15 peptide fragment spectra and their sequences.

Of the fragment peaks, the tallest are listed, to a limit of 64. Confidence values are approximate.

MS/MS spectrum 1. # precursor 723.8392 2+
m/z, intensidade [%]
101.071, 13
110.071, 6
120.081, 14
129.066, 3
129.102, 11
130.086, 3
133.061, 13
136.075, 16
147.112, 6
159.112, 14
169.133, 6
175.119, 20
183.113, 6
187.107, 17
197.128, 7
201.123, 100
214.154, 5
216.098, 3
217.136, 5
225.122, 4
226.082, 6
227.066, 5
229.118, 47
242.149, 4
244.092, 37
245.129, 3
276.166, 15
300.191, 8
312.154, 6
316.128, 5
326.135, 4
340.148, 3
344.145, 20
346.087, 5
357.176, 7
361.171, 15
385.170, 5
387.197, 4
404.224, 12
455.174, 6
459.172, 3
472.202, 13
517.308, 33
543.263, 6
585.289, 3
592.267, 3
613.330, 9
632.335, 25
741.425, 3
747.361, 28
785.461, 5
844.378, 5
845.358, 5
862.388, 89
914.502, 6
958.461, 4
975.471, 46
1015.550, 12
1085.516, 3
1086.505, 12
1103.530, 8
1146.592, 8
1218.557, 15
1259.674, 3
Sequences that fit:
1. DLDQIDDDLQTR	0.99
Calculated monoisotopic mass: 1445.6634 Da
Cleavages seen: 10 of 11
Protein: Zinc finger protein 593 homolog (CG3224, Q9W3Y0)
Observed mass: 1445.664 Da
Interpreted peaks: 175.119 = y1 | 276.166 = y2 | 404.224 = y3 | 517.308 = y4 | 632.335 = y5 | 747.361 = y6 | 862.388 = y7 | 975.471 = y8 | 1103.530 = y9 | 1218.557 = y10 | 229.118 = b2 | 344.145 = b3 | 472.202 = b4 | 585.289 = b5 | 387.197 = y3-NH3 | 844.378 = y7-H2O | 845.358 = y7-NH3 | 1085.516 = y9-H2O | 1086.505 = y9-NH3 | 543.263 = y9-H2O²⁺ | 326.135 = b3-H2O | 455.174 = b4-NH3 | 201.123 = a2 | 214.154 = internal-QI-CO | 216.098 = internal-DQ-CO | 242.149 = internal-QI | 244.092 = internal-DQ | 346.087 = internal-DDD | 357.176 = internal-LDQ | 459.172 = internal-IDDD | 101.071 = Imm-Q

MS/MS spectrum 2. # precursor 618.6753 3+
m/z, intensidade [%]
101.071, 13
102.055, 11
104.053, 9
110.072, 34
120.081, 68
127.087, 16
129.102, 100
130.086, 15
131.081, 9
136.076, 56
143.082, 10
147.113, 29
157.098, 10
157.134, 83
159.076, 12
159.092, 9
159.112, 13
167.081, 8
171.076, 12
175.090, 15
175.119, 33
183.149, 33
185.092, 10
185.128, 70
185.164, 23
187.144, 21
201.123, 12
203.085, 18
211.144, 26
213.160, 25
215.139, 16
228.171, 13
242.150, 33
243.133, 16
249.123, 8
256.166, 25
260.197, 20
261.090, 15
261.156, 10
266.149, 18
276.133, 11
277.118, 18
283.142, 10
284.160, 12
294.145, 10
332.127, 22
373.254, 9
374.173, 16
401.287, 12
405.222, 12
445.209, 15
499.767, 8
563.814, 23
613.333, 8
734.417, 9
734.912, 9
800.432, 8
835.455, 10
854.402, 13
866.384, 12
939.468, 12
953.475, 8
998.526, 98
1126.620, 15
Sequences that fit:
1. ALAMELVKPNAAEDLLR	0.90
Calculated monoisotopic mass: 1853.0081 Da
Cleavages seen: 7 of 16
Protein: Uncharacterized protein CG7065 (CG7065, Q7YZA2)
Observed mass: 1853.004 Da
Interpreted peaks: 175.119 = y1 | 401.287 = y3 | 998.526 = y9 | 499.767 = y9²⁺ | 1126.620 = y10 | 563.814 = y10²⁺ | 734.417 = y13²⁺ | 835.455 = y15²⁺ | 185.128 = b2 | 256.166 = b3 | 157.134 = a2 | 228.171 = a3 | 283.142 = internal-PNA | 332.127 = internal-AME | 374.173 = internal-MEL | 445.209 = internal-LAME | 102.055 = Imm-E | 104.053 = Imm-M | 734.912 = y13²⁺ M+1

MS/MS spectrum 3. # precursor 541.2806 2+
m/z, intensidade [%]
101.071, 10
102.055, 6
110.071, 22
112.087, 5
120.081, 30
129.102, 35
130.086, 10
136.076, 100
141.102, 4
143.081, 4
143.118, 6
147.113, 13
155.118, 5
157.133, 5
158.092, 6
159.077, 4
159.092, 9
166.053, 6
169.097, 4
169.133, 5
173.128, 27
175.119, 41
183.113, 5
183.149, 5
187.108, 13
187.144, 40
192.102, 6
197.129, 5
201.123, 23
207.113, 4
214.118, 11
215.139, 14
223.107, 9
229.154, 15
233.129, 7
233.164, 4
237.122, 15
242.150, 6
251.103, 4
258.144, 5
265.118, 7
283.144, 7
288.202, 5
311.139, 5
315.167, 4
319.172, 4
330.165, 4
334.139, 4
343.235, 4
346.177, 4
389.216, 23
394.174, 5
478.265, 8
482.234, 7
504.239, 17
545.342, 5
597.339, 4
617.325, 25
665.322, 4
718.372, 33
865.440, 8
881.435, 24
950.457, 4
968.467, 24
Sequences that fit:
1. LSYTLDVDR	0.99
Calculated monoisotopic mass: 1080.5451 Da
Cleavages seen: 7 of 8
Observed mass: 1080.547 Da
Interpreted peaks: 175.119 = y1 | 389.216 = y3 | 504.239 = y4 | 617.325 = y5 | 718.372 = y6 | 881.435 = y7 | 968.467 = y8 | 201.123 = b2 | 158.092 = y1-NH3 | 950.457 = y8-H2O | 183.113 = b2-H2O | 346.177 = b3-H2O | 173.128 = a2 | 187.144 = internal-TL-CO | 197.129 = internal-TL-H2O | 215.139 = internal-TL | 223.107 = internal-SY-CO | 237.122 = internal-YT-CO | 251.103 = internal-SY | 265.118 = internal-YT | 330.165 = internal-TLD | 112.087 = Imm-R-NH3 | 136.076 = Imm-Y

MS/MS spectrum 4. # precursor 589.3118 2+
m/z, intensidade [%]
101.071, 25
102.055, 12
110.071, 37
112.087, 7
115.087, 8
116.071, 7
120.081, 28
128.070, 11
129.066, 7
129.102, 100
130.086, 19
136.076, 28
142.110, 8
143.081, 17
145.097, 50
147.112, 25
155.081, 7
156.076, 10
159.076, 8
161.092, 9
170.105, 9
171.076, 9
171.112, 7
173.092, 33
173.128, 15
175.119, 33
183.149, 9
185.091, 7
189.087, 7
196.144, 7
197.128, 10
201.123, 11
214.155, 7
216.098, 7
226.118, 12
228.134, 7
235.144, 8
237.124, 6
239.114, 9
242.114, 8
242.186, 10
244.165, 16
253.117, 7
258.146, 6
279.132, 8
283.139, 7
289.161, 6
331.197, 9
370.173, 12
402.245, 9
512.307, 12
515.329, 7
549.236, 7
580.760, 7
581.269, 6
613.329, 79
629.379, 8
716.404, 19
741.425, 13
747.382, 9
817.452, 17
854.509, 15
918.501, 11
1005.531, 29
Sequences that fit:
1. TASTTSNLLNR	0.99
Calculated monoisotopic mass: 1176.6099 Da
Cleavages seen: 8 of 10
Protein: Cullin-4A (Cul4, Q5BI50)
Observed mass: 1176.609 Da
Interpreted peaks: 175.119 = y1 | 289.161 = y2 | 402.245 = y3 | 515.329 = y4 | 716.404 = y6 | 817.452 = y7 | 918.501 = y8 | 1005.531 = y9 | 173.092 = b2 | 155.081 = b2-H2O | 242.114 = b3-H2O | 145.097 = a2 | 112.087 = Imm-R-NH3

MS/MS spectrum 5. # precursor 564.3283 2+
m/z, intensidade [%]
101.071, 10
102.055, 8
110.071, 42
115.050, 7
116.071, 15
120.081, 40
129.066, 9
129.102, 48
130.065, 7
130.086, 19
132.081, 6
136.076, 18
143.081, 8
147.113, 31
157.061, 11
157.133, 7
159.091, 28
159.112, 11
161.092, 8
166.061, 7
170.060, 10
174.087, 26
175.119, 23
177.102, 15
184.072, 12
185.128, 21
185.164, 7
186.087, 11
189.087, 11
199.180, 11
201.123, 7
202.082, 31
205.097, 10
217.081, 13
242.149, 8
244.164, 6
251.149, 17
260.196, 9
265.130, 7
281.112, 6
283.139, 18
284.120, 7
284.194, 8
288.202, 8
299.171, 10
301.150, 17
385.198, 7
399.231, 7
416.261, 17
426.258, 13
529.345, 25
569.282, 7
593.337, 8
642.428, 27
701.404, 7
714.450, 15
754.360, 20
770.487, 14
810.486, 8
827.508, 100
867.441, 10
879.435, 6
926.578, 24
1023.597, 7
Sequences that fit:
1. NSVGQLIQLR	0.99
Calculated monoisotopic mass: 1126.6459 Da
Cleavages seen: 8 of 9
Observed mass: 1126.642 Da
Interpreted peaks: 175.119 = y1 | 288.202 = y2 | 416.261 = y3 | 529.345 = y4 | 642.428 = y5 | 770.487 = y6 | 827.508 = y7 | 926.578 = y8 | 202.082 = b2 | 301.150 = b3 | 399.231 = y3-NH3 | 810.486 = y7-NH3 | 184.072 = b2-H2O | 283.139 = b3-H2O | 284.120 = b3-NH3 | 174.087 = a2 | 299.171 = internal-GQL | 101.071 = Imm-Q

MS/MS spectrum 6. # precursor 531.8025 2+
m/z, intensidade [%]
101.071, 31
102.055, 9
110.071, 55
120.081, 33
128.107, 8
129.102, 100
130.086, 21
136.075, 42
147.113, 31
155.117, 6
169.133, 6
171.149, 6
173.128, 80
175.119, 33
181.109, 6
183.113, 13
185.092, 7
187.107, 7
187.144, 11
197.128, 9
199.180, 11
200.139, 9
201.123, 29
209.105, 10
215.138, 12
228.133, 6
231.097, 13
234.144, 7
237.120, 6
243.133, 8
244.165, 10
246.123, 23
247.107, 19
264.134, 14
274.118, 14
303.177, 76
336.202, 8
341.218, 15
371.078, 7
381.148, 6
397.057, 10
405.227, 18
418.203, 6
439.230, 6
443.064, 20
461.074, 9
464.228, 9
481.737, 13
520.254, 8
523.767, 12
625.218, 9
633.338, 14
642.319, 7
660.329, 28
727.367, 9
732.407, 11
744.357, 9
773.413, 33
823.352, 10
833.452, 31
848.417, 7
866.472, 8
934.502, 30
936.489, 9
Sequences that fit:
1. KTTVLDVMR	0.90
Calculated monoisotopic mass: 1061.5903 Da
Cleavages seen: 7 of 8
Observed mass: 1061.590 Da
Interpreted peaks: 175.119 = y1 | 405.227 = y3 | 520.254 = y4 | 633.338 = y5 | 732.407 = y6 | 833.452 = y7 | 934.502 = y8

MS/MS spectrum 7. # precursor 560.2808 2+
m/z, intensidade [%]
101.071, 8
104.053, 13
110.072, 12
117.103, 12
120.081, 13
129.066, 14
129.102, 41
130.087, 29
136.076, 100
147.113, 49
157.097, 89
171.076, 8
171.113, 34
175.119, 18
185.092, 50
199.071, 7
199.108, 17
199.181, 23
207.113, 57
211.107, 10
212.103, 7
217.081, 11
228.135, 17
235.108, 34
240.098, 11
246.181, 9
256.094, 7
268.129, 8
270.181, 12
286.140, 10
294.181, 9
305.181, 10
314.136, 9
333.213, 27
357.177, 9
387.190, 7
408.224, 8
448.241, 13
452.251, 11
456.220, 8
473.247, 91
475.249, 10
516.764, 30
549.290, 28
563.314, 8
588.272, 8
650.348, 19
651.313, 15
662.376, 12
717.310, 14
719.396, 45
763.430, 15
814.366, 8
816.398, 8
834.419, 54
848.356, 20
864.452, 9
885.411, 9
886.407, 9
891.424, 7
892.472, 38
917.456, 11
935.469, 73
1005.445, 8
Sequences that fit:
1. SPTDGLTDSVK	0.99
Calculated monoisotopic mass: 1118.5455 Da
Cleavages seen: 10 of 10
Observed mass: 1118.547 Da
Interpreted peaks: 147.113 = y1 | 246.181 = y2 | 333.213 = y3 | 448.241 = y4 | 549.290 = y5 | 662.376 = y6 | 719.396 = y7 | 834.419 = y8 | 935.469 = y9 | 516.764 = y10²⁺ | 185.092 = b2 | 286.140 = b3 | 129.102 = y1-H2O | 130.087 = y1-NH3 | 917.456 = y9-H2O | 268.129 = b3-H2O | 157.097 = a2 | 314.136 = internal-PTD | 387.190 = internal-TDGL

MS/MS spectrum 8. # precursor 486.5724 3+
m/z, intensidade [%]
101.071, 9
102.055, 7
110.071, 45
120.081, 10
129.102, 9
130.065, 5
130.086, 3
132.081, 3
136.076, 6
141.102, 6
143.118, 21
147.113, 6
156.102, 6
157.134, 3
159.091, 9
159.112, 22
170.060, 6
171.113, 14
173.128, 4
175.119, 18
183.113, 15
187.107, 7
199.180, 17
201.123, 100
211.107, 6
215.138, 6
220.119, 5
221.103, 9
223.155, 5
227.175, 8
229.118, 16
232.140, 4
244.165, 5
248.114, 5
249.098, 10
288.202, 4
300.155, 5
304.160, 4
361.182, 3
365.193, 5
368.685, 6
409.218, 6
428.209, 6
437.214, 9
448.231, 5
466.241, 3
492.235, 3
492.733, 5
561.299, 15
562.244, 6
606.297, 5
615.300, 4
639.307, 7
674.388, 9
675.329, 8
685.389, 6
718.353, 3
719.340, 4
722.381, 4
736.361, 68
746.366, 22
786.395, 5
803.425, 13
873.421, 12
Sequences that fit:
1. DLEVQHPTESFR	0.99
Calculated monoisotopic mass: 1456.6947 Da
Cleavages seen: 7 of 11
Protein: Smallminded, isoform A (smid, Q9VS62)
Observed mass: 1456.695 Da
Interpreted peaks: 175.119 = y1 | 409.218 = y3 | 639.307 = y5 | 736.361 = y6 | 368.685 = y6²⁺ | 873.421 = y7 | 437.214 = y7²⁺ | 615.300 = y10²⁺ | 448.231 = y11³⁺ | 229.118 = b2 | 718.353 = y6-H2O | 719.340 = y6-NH3 | 428.209 = y7-H2O²⁺ | 492.235 = y8-H2O²⁺ | 492.733 = y8-NH3²⁺ | 606.297 = y10-H2O²⁺ | 211.107 = b2-H2O | 201.123 = a2 | 365.193 = internal-VQH | 101.071 = Imm-Q | 102.055 = Imm-E | 110.071 = Imm-H | 120.081 = Imm-F

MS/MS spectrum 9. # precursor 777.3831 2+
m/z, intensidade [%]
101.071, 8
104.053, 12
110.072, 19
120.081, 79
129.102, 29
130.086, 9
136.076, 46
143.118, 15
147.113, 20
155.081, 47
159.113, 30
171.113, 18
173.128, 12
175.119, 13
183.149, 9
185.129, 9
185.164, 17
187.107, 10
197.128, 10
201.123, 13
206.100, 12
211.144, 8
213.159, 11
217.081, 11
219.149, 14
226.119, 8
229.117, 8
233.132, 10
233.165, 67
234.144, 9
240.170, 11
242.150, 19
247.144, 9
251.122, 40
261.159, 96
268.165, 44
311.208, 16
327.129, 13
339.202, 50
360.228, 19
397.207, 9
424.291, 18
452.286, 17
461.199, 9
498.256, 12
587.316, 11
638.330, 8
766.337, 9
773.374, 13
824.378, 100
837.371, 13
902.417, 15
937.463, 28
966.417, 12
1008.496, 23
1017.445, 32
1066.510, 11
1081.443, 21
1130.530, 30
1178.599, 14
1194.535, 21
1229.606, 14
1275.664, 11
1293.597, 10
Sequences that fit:
1. MFPGLALPNDTYSK	0.90
Calculated monoisotopic mass: 1552.7596 Da
Cleavages seen: 9 of 13
Protein: ATP-dependent RNA helicase DHX8 (pea, A1Z9L3)
Observed mass: 1552.752 Da
Interpreted peaks: 147.113 = y1 | 234.144 = y2 | 397.207 = y3 | 498.256 = y4 | 824.378 = y7 | 937.463 = y8 | 1008.496 = y9 | 1178.599 = y11 | 1275.664 = y12 | 638.330 = y12²⁺ | 129.102 = y1-H2O | 130.086 = y1-NH3 | 251.122 = a2 | 242.150 = internal-GLA | 268.165 = internal-PGL | 327.129 = internal-PND | 339.202 = internal-PGLA | 452.286 = internal-PGLAL | 104.053 = Imm-M | 120.081 = Imm-F | 136.076 = Imm-Y

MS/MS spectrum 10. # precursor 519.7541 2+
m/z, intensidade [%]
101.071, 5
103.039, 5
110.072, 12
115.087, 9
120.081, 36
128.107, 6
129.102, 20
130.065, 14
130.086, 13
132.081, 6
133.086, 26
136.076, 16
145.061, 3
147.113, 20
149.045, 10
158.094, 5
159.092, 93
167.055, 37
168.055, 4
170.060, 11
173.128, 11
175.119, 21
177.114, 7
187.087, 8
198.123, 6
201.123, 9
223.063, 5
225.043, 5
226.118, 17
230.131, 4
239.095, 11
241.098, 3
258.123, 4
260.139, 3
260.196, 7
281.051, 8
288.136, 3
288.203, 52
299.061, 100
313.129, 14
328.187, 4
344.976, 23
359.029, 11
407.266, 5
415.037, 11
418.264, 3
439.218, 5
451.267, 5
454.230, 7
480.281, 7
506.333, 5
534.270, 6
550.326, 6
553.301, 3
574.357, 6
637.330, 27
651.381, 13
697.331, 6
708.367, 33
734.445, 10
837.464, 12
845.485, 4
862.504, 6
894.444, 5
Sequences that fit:
1. GSWASFDLR	0.99
Calculated monoisotopic mass: 1037.4930 Da
Cleavages seen: 5 of 8
Protein: LD20667p (Zir, Q9VPI9)
Observed mass: 1037.494 Da
Interpreted peaks: 175.119 = y1 | 288.203 = y2 | 637.330 = y5 | 708.367 = y6 | 894.444 = y7 | 145.061 = b2 | 158.094 = y1-NH3 | 439.218 = y7-NH3²⁺ | 313.129 = b3-H2O | 120.081 = Imm-F | 159.092 = Imm-W

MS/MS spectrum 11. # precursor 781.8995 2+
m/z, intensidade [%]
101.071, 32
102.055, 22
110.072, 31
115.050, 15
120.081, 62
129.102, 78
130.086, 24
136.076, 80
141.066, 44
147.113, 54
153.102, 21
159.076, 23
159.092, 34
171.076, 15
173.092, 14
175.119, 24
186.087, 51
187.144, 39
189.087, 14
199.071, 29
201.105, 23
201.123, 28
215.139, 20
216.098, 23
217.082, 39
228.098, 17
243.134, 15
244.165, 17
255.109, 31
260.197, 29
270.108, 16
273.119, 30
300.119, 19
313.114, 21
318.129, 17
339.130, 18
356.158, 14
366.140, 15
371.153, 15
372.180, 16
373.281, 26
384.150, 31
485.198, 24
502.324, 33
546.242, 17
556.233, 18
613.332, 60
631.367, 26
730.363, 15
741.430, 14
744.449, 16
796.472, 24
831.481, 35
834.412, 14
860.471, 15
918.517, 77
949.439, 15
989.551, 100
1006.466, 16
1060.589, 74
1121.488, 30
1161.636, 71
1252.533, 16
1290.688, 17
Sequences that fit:
1. GGASETAASSLEELLK	0.99
Calculated monoisotopic mass: 1561.7835 Da
Cleavages seen: 14 of 15
Protein: Signal recognition particle subunit SRP72 (Srp72, Q5BHY9)
Observed mass: 1561.784 Da
Interpreted peaks: 147.113 = y1 | 260.197 = y2 | 373.281 = y3 | 502.324 = y4 | 631.367 = y5 | 744.449 = y6 | 831.481 = y7 | 918.517 = y8 | 989.551 = y9 | 1060.589 = y10 | 1161.636 = y11 | 1290.688 = y12 | 115.050 = b2 | 186.087 = b3 | 273.119 = b4 | 129.102 = y1-H2O | 130.086 = y1-NH3 | 255.109 = b4-H2O | 384.150 = b5-H2O | 485.198 = b6-H2O | 556.233 = b7-H2O | 141.066 = internal-AS-H2O | 159.076 = internal-AS | 173.092 = internal-TA | 189.087 = internal-SE-CO | 199.071 = internal-SE-H2O | 201.123 = internal-SL | 215.139 = internal-LE-CO | 216.098 = internal-GAS | 217.082 = internal-SE | 243.134 = internal-LE | 300.119 = internal-SET-H2O | 318.129 = internal-SET | 102.055 = Imm-E

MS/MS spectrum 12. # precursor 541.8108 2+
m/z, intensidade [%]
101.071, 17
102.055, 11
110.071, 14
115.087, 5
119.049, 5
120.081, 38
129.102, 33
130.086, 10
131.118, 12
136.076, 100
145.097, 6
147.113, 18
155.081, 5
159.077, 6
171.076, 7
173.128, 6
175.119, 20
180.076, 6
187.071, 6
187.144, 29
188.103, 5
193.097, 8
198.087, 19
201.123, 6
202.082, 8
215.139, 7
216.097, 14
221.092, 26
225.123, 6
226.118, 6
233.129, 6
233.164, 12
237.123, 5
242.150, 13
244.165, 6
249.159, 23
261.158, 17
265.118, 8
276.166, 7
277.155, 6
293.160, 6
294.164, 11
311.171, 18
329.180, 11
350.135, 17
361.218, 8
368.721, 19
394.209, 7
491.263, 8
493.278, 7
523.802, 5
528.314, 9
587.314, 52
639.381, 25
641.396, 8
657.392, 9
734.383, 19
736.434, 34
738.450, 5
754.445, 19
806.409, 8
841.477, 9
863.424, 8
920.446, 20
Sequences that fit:
1. LQAEIGPLNK	0.90
Calculated monoisotopic mass: 1081.6132 Da
Cleavages seen: 5 of 9
Protein: Laminin subunit beta-1 (LanB1, P11046)
Observed mass: 1081.607 Da
Interpreted peaks: 147.113 = y1 | 261.158 = y2 | 528.314 = y5 | 641.396 = y6 | 841.477 = y8 | 242.150 = b2 | 129.102 = y1-H2O | 130.086 = y1-NH3 | 225.123 = b2-NH3 | 101.071 = Imm-Q | 102.055 = Imm-E

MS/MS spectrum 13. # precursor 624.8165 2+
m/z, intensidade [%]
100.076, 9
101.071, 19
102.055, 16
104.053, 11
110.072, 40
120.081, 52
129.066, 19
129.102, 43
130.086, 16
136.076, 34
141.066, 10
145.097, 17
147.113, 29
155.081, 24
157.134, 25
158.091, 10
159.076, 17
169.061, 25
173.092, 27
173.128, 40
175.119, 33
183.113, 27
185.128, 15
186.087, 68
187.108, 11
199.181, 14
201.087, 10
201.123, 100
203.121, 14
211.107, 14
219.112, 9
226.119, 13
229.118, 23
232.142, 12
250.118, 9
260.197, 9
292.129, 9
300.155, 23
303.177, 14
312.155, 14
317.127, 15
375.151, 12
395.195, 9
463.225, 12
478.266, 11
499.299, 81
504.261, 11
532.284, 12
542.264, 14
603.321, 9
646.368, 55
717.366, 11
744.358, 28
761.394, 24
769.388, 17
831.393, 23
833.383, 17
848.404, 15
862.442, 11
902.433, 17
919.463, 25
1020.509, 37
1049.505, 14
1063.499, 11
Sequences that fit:
1. EVTGTDFPVAGR	0.99
Calculated monoisotopic mass: 1247.6146 Da
Cleavages seen: 9 of 11
Observed mass: 1247.618 Da
Interpreted peaks: 175.119 = y1 | 232.142 = y2 | 303.177 = y3 | 499.299 = y5 | 646.368 = y6 | 761.394 = y7 | 862.442 = y8 | 919.463 = y9 | 1020.509 = y10 | 229.118 = b2 | 158.091 = y1-NH3 | 902.433 = y9-NH3 | 211.107 = b2-H2O | 312.155 = b3-H2O | 102.055 = a1 | 201.123 = a2 | 101.071 = internal-AG-CO | 129.066 = internal-AG | 141.066 = internal-TG-H2O | 159.076 = internal-TG | 375.151 = internal-TGTD | 120.081 = Imm-F

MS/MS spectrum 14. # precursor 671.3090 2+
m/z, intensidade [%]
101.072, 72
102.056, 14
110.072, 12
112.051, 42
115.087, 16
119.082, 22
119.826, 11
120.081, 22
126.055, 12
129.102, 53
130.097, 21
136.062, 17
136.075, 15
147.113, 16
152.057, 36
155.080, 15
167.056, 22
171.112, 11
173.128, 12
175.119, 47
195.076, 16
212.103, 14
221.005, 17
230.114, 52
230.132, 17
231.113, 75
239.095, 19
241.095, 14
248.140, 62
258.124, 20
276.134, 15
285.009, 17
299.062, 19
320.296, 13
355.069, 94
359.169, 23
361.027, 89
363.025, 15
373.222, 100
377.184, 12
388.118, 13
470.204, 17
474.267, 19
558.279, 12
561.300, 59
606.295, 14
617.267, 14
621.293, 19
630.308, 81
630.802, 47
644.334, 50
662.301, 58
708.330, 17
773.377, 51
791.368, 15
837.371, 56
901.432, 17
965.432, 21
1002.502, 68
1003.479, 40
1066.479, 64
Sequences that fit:
1. QFTQEM(+15.99)STPTR	0.99
Calculated monoisotopic mass: 1340.6031 Da
Cleavages seen: 8 of 10
Protein: Titin (clone 1.14, B7Z0I8)
Observed mass: 1340.603 Da
Interpreted peaks: 175.119 = y1 | 373.222 = y3 | 474.267 = y4 | 561.300 = y5 | 708.330 = y6 | 837.371 = y7 | 965.432 = y8 | 1066.479 = y9 | 276.134 = b2 | 377.184 = b3 | 644.334 = y6-CH4SO | 773.377 = y7-CH4SO | 901.432 = y8-CH4SO | 258.124 = b2-H2O | 359.169 = b3-H2O | 617.267 = b5-NH3 | 101.072 = a1 | 248.140 = a2 | 662.301 = parent-H2O²⁺ | 102.056 = Imm-E | 120.081 = Imm-F

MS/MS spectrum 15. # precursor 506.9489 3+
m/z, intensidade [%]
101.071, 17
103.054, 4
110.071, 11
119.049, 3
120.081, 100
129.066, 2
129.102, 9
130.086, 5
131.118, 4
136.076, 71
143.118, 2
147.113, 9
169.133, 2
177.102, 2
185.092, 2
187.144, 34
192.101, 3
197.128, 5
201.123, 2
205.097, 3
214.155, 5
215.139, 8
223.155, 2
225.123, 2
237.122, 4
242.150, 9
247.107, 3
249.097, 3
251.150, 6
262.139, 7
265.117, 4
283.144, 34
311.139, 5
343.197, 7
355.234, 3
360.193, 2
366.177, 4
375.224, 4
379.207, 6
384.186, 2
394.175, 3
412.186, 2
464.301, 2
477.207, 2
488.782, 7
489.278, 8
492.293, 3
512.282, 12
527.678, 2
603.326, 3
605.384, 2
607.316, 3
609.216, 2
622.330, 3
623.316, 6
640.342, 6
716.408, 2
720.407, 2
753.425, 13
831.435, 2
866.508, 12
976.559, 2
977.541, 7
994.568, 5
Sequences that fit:
1. FYTLQILQHLDK	0.99
Calculated monoisotopic mass: 1517.8242 Da
Cleavages seen: 10 of 11
Protein: Kinesin heavy chain 73, isoform E (Khc-73, A0A0B4KFR5)
Observed mass: 1517.825 Da
Interpreted peaks: 147.113 = y1 | 262.139 = y2 | 375.224 = y3 | 512.282 = y4 | 640.342 = y5 | 753.425 = y6 | 866.508 = y7 | 994.568 = y8 | 311.139 = b2 | 412.186 = b3 | 129.102 = y1-H2O | 130.086 = y1-NH3 | 622.330 = y5-H2O | 623.316 = y5-NH3 | 976.559 = y8-H2O | 977.541 = y8-NH3 | 488.782 = y8-H2O²⁺ | 489.278 = y8-NH3²⁺ | 394.175 = b3-H2O | 283.144 = a2 | 187.144 = internal-TL-CO | 197.128 = internal-TL-H2O | 214.155 = internal-LQ-CO | 215.139 = internal-TL | 223.155 = internal-HL-CO | 237.122 = internal-YT-CO | 242.150 = internal-LQ | 247.107 = internal-YT-H2O | 251.150 = internal-HL | 265.117 = internal-YT | 343.197 = internal-TLQ | 355.234 = internal-LQI | 366.177 = internal-HLD | 379.207 = internal-LQH | 492.293 = internal-ILQH | 101.071 = Imm-Q | 110.071 = Imm-H | 120.081 = Imm-F | 136.076 = Imm-Y

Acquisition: organism=Drosophila melanogaster. The enzyme used for digestion was trypsin. Instrument: Q Exactive, HCD.